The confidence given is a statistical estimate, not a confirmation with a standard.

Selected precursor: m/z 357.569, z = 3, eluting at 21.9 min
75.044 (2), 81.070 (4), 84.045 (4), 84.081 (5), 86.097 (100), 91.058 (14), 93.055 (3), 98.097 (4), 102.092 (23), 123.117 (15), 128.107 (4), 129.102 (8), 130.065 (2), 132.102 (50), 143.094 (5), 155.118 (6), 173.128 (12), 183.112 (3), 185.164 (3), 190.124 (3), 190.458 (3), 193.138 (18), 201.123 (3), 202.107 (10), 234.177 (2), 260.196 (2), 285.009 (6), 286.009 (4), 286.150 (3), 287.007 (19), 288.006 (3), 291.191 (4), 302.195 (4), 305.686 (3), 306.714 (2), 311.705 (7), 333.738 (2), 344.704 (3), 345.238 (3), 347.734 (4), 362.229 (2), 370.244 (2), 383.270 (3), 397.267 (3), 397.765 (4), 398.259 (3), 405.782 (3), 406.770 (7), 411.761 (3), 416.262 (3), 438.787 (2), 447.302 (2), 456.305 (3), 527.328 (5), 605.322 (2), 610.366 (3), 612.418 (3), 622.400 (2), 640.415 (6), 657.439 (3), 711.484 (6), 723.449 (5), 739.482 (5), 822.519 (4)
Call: ERLKLVTVL (confidence 75%); alternatively VRLTGLVTVL (confidence 20%)
Peak assignments under the best match: L/I immonium (86.10); y1 (132.10); internal VT-28 (173.13); b5-18(2+) (311.71); a6 (711.48); b5 (640.42); b4 (527.33); K-17 immonium (84.08); b6 (739.48); E-18 immonium (84.05); b7-18 (822.52); b7-18(2+) (411.76); internal VT (201.12); b2 (286.15); internal VT-18 (183.11); a5 (612.42); b6(2+) (370.24); b5-18 (622.40)

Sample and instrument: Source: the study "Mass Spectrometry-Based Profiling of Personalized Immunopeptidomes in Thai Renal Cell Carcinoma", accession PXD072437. The material is from Homo sapiens. Sample conditions: material: kidney tumour tissue; clinical group: renal cell carcinoma; extract: HLA class I immunopeptides (W6/32 immunoprecipitation); fraction: 6. Data were acquired on peptides that had not been treated with a protease. The instrument was Q Exactive HF.